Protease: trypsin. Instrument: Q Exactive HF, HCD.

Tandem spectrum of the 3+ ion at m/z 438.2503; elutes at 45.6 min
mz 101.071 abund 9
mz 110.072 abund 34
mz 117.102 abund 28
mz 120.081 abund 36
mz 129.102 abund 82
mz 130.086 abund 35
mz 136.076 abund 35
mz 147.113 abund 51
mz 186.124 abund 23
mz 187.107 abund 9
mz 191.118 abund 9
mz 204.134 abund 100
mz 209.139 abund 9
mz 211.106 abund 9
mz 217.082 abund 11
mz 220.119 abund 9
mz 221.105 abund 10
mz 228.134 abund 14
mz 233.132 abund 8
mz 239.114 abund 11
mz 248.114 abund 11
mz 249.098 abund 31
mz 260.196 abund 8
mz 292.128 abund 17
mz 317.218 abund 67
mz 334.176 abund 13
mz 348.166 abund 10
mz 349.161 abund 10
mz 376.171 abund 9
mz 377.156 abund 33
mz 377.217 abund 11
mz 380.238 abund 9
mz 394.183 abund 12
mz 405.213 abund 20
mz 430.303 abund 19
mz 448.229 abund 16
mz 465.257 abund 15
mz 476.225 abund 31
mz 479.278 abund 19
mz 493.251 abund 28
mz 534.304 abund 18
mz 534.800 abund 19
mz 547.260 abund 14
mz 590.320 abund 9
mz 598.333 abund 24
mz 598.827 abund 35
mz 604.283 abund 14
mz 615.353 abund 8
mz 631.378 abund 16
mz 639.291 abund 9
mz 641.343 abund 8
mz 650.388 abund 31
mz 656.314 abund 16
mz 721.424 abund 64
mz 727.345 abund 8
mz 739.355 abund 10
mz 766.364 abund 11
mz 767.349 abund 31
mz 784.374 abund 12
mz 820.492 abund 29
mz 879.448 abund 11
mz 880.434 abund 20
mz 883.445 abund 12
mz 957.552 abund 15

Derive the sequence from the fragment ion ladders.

With a charge of 3+, the precursor at m/z 438.2503 amounts to 1311.729 Da as a neutral molecule.

y series (read from the C-terminus; start 19.018, water plus a proton):
y1 147.113: +128.095 = K
y2 204.134: +57.021 = G
y3 317.218: +113.084 = L/I
y4 430.303: +113.085 = L/I
y6 650.388: +220.085 = a gap that could be G + Y
y7 721.424: +71.036 = A
y8 820.492: +99.068 = V
y9 957.552: +137.060 = H
Between the last y ion and the whole peptide (MH+): 355.18 = residues not identified by this step

b series (read from the N-terminus; start 1.007, a proton):
b2 228.134: +227.127 = a gap that could be A + R, or L/I + N, or Q + V
b4 493.251: +265.117 = a gap that could be H + Q
b? 883.445: +390.194 = residues not identified by this step

Between the cleavages of b 228.134 and y 957.552, by the precursor mass: 128.06 = Q

From these steps alone: [227.127 Da]QHVA[220.085 Da]LLGK. Mass does not tell L from I, so L stands for either.

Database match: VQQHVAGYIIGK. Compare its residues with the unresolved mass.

The gap of 227.127 is VQ, calculated 227.127.
The gap of 220.085 is GY, calculated 220.085.
Its calculated mass is 1311.730 Da, and the precursor gives 1311.729.

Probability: 99%
Peak labels: {"immonium Q": 101.071, "immonium H": 110.072, "y1-H2O": 129.102, "y1-NH3": 130.086, "immonium Y": 136.076, "y1": 147.113, "y2-H2O": 186.124, "y2-NH3": 187.107, "y2": 204.134, "b2-NH3": 211.106, "b2": 228.134, "internal AGY": 292.128, "y3": 317.218, "internal GYI": 334.176, "internal QQH": 394.183, "internal AGYI": 405.213, "y4": 430.303, "a4": 465.257, "b4-NH3": 476.225, "y9++": 479.278, "b4": 493.251, "y10-NH3++": 534.800, "y11-NH3++": 598.827, "y6": 650.388, "y7": 721.424, "y8": 820.492, "b8": 883.445, "y9": 957.552}